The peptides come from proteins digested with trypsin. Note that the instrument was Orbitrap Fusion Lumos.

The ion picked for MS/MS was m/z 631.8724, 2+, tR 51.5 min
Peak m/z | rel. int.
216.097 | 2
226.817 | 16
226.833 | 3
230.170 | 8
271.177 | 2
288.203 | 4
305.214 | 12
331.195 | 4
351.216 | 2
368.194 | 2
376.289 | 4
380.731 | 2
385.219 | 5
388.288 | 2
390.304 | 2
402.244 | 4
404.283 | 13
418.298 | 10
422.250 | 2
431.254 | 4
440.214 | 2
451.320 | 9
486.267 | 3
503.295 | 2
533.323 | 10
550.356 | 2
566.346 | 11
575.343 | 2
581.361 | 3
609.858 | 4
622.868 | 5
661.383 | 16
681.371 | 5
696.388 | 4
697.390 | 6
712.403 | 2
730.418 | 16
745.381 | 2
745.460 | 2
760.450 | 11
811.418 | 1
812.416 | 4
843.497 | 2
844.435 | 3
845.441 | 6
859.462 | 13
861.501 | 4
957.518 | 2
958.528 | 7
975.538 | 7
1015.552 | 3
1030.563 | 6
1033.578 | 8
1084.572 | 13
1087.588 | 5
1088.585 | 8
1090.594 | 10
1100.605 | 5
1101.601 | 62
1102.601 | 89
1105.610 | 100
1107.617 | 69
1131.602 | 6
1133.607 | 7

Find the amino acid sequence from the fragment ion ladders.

The precursor at m/z 631.8724 with charge 2+ has a neutral mass of 1261.730 Da.

y series, reading in from the C-terminus, initial value water plus a proton (19.018):
y2 288.203: +269.185 = a gap that may be L/I + R (this step gives no order)
y3 402.244: +114.041 = N
y4 503.295: +101.051 = T
y6 730.418: +227.123 = a gap that may be A + R, or L/I + N, or Q + V (this step gives no order)
y7 859.462: +129.044 = E
Last y -> MH+ (whole peptide): 403.28 = V with the terminal +304.21

In the b series, reading runs from the N-terminus and begins at a proton (1.007):
b1 404.283: +403.276 = V with the terminal +304.21
b2 533.323: +129.040 = E
b3 661.383: +128.060 = Q
b4 760.450: +99.067 = V
b5 861.501: +101.051 = T
b6 975.538: +114.037 = N
Subtracting water and the last b ion from MH+: 269.19 = a gap that may be L/I + R (this step gives no order)

So far the sequence reads [TMTpro]-VEQVTN[269.185 Da], with masses in place of the unread parts.

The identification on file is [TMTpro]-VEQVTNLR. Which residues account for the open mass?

The gap of 269.185 is LR, calculated 269.185.
Whole peptide: calculated 1261.731 Da, measured 1261.730.

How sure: high
Ions assigned: 271.177 [y2-NH3] | 288.203 [y2] | 305.214 [intact tag] | 376.289 [a1] | 385.219 [y3-NH3] | 402.244 [y3] | 404.283 [b1] | 486.267 [y4-NH3] | 503.295 [y4] | 533.323 [b2] | 622.868 [parent-H2O^2+] | 661.383 [b3] | 712.403 [y6-H2O] | 730.418 [y6] | 760.450 [b4] | 843.497 [b5-H2O] | 859.462 [y7] | 861.501 [b5] | 975.538 [b6]